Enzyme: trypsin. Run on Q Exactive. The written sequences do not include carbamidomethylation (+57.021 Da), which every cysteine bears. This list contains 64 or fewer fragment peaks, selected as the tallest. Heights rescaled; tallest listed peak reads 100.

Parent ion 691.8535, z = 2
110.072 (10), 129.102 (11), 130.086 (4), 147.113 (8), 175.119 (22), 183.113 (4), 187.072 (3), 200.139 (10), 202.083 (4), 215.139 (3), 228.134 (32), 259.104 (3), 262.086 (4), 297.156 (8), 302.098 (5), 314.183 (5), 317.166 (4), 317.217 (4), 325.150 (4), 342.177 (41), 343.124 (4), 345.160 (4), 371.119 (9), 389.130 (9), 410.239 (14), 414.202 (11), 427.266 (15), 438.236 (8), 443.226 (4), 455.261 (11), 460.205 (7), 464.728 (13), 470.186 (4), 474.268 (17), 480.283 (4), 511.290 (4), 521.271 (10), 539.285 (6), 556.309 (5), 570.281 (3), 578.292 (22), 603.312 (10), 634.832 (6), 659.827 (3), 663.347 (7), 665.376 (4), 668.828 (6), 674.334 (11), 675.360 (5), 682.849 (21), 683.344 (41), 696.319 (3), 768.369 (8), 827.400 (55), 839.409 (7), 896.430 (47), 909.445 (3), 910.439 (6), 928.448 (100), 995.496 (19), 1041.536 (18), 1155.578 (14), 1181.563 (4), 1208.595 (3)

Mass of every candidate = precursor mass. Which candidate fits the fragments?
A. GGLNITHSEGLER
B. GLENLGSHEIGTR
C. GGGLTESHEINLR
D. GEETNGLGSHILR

A; GGLNITHSEGLER. Matching b and y ions: 19 for A, 4 for B, 4 for C and 4 for D.

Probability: 99%
Annotated peaks: 110.072 -> Imm-H; 175.119 -> y1; 187.072 -> internal-EG; 200.139 -> a3; 215.139 -> internal-IT; 228.134 -> b3; 314.183 -> a4; 325.150 -> b4-NH3; 342.177 -> b4; 414.202 -> y7 2+; 427.266 -> a5; 438.236 -> b5-NH3; 455.261 -> b5; 464.728 -> y8 2+; 474.268 -> y4; 521.271 -> y9 2+; 539.285 -> b6-NH3; 556.309 -> b6; 578.292 -> y10 2+; 603.312 -> y5; 634.832 -> y11 2+; 663.347 -> y12 2+; 675.360 -> b7-H2O; 682.849 -> p-H2O 2+; 683.344 -> p-NH3 2+; 827.400 -> y7; 909.445 -> b9; 910.439 -> y8-H2O; 928.448 -> y8; 1041.536 -> y9; 1155.578 -> y10; 1208.595 -> b12